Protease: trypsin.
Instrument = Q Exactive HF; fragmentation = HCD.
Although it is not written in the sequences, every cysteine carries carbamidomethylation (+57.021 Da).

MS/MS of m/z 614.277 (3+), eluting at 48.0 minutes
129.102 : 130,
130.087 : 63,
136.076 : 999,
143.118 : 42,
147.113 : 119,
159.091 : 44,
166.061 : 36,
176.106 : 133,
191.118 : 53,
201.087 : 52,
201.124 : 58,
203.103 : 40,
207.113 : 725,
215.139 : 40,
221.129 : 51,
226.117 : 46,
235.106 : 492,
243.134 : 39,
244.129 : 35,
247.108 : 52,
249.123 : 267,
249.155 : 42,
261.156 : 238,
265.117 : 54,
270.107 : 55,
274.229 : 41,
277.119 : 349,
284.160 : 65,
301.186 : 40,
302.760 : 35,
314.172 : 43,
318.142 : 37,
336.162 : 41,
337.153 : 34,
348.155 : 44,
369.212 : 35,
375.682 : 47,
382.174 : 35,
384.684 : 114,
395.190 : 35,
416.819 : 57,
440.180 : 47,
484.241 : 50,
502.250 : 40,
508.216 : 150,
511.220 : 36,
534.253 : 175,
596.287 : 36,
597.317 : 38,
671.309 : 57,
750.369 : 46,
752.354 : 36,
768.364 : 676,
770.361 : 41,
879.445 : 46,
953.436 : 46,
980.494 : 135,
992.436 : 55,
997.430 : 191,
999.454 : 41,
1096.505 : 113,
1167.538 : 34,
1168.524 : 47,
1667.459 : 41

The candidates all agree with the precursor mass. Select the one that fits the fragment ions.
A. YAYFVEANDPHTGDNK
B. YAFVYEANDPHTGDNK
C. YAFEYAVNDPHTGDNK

The answer is C.

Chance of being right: 0.99
Marked peaks: 147.113 y1; 261.156 y2; 534.253 y5; 671.309 y6; 336.162 y6++; 768.364 y7; 384.684 y7++; 997.430 y9; 1096.505 y10; 1167.538 y11; 235.106 b2; 382.174 b3; 511.220 b4; 129.102 y1-H2O; 130.087 y1-NH3; 244.129 y2-NH3; 375.682 y7-H2O++; 207.113 a2; 249.123 internal-FE-CO; 277.119 internal-FE; 348.155 internal-AFE; 440.180 internal-FEY; 508.216 internal-PHTGD; 136.076 immonium Y